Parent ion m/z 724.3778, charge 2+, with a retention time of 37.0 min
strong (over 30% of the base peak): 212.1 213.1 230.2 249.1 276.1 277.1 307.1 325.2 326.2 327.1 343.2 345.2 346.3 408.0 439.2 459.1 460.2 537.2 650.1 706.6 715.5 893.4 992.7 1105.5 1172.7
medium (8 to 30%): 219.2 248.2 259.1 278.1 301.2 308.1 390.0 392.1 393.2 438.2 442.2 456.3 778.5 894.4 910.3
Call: QTILVDQIETC[Carbamidomethyl]K
Confidence: 99%
Modifications: carbamidomethylation on C11
Mass error: +1.5 ppm
Share of listed intensity explained: 50%
Bonds covered: 9 of 11
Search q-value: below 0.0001
Protein match: Uncharacterized HTH-type transcriptional regulator YkuM (ykuM, O34827)
Measured neutral mass: 1446.741 Da
Stretches of unproven order: Q1-T2, C11-K12
What each peak is: 307.1 is y2; 408.0 is y3; 537.2 is y4; 650.1 is y5; 778.5 is y6; 893.4 is y7; 992.7 is y8; 1105.5 is y9; 230.2 is b2; 343.2 is b3; 456.3 is b4; 212.1 is b2-H2O; 325.2 is b3-H2O; 438.2 is b4-H2O; 439.2 is b4-NH3; 390.0 is y6^2 or y3-H2O; 715.5 is precursor-H2O^2

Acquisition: Derived from Bacillus subtilis subsp. subtilis NCIB 3610 = ATCC 6051 = DSM 10. Recorded for this sample: strain: NCIB 3610; material: pellicle biofilm cells; time: 28 h. The proteins were cleaved with trypsin. These are HCD spectra. Low-resolution MS/MS; allow 0.5 m/z on fragment masses.